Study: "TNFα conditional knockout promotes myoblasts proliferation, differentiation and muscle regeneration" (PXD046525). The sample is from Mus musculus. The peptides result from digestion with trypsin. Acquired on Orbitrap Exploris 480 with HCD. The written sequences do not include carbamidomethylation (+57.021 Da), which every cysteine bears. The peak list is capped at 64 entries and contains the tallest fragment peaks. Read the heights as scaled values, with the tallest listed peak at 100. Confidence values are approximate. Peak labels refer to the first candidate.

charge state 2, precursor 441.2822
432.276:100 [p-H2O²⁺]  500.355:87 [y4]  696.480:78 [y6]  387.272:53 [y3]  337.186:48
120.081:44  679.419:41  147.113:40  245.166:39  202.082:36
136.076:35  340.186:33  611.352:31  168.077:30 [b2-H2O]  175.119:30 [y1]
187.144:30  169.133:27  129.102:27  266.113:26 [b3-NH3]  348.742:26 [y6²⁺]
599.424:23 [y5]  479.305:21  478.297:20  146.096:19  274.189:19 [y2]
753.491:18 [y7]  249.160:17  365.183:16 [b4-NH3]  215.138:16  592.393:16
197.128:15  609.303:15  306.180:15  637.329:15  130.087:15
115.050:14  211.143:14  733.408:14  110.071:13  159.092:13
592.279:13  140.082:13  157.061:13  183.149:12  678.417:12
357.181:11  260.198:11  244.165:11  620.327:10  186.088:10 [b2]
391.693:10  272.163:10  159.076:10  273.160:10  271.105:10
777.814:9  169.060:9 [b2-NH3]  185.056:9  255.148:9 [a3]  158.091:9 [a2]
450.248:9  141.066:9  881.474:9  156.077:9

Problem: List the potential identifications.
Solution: QGPVLLVR 99%

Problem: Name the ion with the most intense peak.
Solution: m/z 432.276 is p-H2O²⁺: the whole peptide after loss of water.